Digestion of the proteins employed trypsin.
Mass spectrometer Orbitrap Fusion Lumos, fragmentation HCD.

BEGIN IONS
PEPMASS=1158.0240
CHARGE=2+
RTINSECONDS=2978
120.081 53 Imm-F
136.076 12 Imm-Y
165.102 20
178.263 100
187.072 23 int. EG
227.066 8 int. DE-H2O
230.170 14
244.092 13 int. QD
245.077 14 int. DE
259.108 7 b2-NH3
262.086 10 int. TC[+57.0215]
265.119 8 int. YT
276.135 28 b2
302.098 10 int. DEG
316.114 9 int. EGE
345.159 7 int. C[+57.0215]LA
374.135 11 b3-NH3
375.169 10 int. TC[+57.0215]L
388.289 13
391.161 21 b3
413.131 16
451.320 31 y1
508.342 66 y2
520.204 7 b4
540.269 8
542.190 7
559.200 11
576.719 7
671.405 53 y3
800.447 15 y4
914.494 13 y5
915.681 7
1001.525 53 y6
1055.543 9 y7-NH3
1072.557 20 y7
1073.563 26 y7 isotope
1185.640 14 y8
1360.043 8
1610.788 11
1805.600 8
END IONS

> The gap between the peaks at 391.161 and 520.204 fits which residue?
A difference of 129.043 is observed; it matches glutamate (E), residue mass 129.043.

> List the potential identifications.
FQDEGEYTC[+57.0215]LASNEYGK[+304.2071]
P(correct): 99%
Also possible: none close

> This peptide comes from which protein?
Titin (Ttn, A2ASS6), residues 3573 to 3589.

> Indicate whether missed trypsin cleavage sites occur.
Missed cleavages: none.

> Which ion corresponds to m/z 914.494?
Ion y5 is the peak at m/z 914.494: the last 5 residues (NEYGK), charge 1+.